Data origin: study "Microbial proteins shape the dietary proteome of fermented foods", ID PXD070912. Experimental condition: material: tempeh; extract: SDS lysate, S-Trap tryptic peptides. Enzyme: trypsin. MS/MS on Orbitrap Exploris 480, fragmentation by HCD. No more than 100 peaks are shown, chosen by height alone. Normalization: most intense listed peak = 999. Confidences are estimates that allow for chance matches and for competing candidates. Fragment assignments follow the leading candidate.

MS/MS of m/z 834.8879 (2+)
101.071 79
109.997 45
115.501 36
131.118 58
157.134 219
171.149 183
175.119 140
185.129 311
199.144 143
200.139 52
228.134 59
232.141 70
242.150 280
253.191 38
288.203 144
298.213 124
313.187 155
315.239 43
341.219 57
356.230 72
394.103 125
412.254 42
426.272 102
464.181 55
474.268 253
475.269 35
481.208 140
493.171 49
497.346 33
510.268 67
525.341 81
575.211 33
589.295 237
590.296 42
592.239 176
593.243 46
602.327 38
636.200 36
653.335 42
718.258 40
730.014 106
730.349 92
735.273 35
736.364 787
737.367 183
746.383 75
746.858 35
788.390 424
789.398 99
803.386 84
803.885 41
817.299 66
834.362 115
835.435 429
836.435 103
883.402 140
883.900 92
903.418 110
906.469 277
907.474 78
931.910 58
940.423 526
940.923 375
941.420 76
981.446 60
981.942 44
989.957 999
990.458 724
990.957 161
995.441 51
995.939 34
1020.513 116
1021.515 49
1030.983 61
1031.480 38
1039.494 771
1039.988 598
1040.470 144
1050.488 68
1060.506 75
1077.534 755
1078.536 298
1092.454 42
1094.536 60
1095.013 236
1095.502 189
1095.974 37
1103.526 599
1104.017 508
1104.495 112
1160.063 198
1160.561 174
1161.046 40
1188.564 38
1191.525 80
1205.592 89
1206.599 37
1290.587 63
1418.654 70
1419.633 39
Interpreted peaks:
y1 +R 175.119
y2 +L 288.203
y4 +GE 474.268
y5 +D 589.295
y6 +F 736.364
y8 +AV 906.469
y9 +N 1020.513
y10 +G 1077.534
y11 +Q 1205.592
b2 +VV 199.144
b3 +N 313.187
b4 +C[Trioxidation] 464.181
b5 +Q 592.239
y10-NH3 1060.506
y11-NH3 1188.564
b5-NH3 575.211
a2 171.149
int NC[Trioxidation]Q 394.103
int VNC[Trioxidation]Q 493.171
imm Q 101.071
y4 M+1 475.269
y5 M+1 590.296
b5 M+1 593.243
y6 M+1 737.367
y8 M+1 907.474
y9 M+1 1021.515
y10 M+1 1078.536
y11 M+1 1206.599
Candidate sequences:
1. VVNC[Trioxidation]QGNAVFDGELR, probable
Elemental formula: C68H109N21O26S | Monoisotopic mass: 1667.7573 Da | Share of listed intensity explained: 29% | Bond coverage: 11 of 14